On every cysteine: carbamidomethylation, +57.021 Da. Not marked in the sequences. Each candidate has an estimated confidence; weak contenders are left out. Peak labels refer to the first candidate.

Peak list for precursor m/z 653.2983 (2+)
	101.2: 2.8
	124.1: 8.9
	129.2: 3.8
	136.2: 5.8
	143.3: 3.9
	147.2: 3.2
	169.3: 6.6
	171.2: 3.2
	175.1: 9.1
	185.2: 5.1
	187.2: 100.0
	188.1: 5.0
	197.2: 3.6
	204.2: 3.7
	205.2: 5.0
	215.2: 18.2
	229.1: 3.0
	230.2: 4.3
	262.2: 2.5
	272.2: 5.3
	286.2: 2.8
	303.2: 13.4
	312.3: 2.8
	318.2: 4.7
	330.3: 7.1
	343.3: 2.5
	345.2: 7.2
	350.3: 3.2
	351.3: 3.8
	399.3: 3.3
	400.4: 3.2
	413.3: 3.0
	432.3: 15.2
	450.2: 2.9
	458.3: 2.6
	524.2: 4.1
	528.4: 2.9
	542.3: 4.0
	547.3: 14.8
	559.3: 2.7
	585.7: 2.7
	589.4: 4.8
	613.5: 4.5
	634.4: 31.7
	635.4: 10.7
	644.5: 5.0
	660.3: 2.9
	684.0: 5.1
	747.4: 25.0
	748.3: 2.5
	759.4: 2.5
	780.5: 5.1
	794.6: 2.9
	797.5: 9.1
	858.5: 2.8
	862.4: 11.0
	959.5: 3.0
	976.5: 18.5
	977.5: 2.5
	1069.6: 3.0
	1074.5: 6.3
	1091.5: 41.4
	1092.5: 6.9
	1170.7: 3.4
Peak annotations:
175.1  y(1)
303.2  y(2)
432.3  y(3)
547.3  y(4)
634.4  y(5)
747.4  y(6)
862.4  y(7)
976.5  y(8)
1091.5  y(9)
215.2  b(2)
330.3  b(3)
559.3  b(5)
759.4  b(7)
286.2  y(2)-NH3
959.5  y(8)-NH3
1074.5  y(9)-NH3
197.2  b(2)-H2O
312.3  b(3)-H2O
542.3  b(5)-NH3
187.2  a(2)
635.4  y(5) isotope
748.3  y(6) isotope
977.5  y(8) isotope
1092.5  y(9) isotope
Ranked matches:
1. TLDNDLSDEQR, 0.99
Modified residues: none; Formula: C51H84N16O24; Error: -1.8 ppm; Matched intensity: 68%; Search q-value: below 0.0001; Protein match: Putative virion structural protein 10 (SPN3US_0084, G5DEH7); Species: Salmonella phage; Order taken from the database: T1-L2

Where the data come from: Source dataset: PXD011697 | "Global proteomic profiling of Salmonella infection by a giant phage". Material from Salmonella phage SPN3US was analysed. Conditions of this sample: material: cells; medium: M9CA medium with glucose. Proteins were cut into peptides with trypsin. Analysis was carried out on Orbitrap Fusion Lumos. Fragment masses are of low resolution, good to about 0.5 m/z.